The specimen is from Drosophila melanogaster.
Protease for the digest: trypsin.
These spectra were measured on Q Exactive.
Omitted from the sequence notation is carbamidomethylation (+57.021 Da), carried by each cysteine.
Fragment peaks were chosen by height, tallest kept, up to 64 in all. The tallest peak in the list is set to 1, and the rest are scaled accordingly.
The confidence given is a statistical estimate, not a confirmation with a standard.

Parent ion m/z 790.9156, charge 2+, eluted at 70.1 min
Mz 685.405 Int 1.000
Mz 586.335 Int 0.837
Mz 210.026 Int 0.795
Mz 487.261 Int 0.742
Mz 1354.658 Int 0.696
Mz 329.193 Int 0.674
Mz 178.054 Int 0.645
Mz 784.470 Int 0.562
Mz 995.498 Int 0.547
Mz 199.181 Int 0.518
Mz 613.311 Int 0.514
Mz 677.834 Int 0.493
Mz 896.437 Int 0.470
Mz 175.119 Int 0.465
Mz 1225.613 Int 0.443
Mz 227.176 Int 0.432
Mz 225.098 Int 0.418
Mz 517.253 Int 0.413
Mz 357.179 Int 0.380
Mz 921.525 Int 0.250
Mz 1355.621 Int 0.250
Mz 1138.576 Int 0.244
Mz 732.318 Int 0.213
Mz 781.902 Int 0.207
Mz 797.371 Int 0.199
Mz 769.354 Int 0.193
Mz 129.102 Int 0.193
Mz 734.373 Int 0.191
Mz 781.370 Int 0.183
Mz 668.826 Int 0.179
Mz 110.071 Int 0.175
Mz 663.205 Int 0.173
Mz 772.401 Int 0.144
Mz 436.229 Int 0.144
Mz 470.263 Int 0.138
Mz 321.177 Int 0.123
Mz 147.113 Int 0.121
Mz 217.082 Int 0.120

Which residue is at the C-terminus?
Arginine (R).

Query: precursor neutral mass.
1579.817 Da = 2 × (m/z − 1.00728).

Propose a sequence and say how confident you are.
ILESGCHVVVGTPGR - 0.99

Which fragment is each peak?
- 685.405: y(7)
- 586.335: y(6)
- 487.261: y(5)
- 1354.658: y(13)
- 329.193: y(3)
- 784.470: y(8)
- 995.498: b(9)
- 199.181: a(2)
- 613.311: y(12)++
- 677.834: y(13)++
- 896.437: b(8)
- 175.119: y(1)
- 1225.613: y(12)
- 227.176: b(2)
- 921.525: y(9)
- 1138.576: y(11)
- 781.902: p-H2O++
- 797.371: b(7)
- 734.373: y(14)++
- 668.826: y(13)-H2O++
- 110.071: H immonium
- 217.082: int. ES

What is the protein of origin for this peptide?
Eukaryotic initiation factor 4A (eIF4A, Q02748), residues 144 to 158 (other genes whose proteins hold it: 1).

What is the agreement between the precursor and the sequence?
The mass error is +1.6 ppm, as the calculated m/z is 790.9143.

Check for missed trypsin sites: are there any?
It has none.